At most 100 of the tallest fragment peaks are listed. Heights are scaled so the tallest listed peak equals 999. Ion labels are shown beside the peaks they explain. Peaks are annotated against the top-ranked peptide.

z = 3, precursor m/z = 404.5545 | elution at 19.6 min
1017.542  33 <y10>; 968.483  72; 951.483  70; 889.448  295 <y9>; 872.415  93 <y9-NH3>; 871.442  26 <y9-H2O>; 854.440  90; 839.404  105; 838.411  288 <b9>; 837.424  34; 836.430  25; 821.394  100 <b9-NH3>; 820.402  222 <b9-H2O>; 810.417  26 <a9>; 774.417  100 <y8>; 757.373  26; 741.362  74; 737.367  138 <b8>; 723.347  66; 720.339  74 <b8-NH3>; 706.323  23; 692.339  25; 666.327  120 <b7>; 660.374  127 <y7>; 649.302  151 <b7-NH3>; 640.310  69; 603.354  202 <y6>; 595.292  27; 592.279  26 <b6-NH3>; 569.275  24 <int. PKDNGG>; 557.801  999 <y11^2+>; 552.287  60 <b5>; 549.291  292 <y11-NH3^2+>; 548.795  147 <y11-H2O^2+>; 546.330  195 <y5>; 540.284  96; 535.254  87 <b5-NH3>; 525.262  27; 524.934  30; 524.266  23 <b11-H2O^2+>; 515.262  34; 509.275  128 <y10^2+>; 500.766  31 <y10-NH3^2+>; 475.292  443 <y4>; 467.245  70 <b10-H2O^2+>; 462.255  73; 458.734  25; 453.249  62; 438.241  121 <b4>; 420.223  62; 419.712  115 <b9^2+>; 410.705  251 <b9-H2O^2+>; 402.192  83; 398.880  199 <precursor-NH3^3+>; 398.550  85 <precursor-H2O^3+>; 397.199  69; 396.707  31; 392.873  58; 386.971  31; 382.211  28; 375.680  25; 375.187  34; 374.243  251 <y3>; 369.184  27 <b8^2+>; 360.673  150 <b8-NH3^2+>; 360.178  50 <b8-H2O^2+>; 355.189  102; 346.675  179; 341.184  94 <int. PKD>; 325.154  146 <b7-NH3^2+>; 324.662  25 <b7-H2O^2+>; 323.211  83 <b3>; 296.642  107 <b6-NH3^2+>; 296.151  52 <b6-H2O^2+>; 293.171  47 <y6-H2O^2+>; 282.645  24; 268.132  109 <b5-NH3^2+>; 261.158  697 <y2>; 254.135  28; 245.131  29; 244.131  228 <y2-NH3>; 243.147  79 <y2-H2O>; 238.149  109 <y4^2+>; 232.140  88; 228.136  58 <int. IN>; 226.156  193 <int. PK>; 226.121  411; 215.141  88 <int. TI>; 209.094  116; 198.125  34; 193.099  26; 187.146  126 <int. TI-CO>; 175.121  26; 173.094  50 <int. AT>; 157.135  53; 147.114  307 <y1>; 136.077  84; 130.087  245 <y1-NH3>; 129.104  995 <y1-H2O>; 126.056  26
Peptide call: PPKDNGGATINK [near certain]
Modifications: none | Theoretical neutral mass: 1210.6306 Da | Precursor mass error: +9.1 ppm | Source protein: Fibronectin type-III domain-containing protein 3A (FNDC3A, Q9Y2H6) | Protein's organism: Homo sapiens | Measured neutral mass: 1210.642 Da | Stretches of unproven order: none

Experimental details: Taxon: Homo sapiens. Fragmentation type: HCD.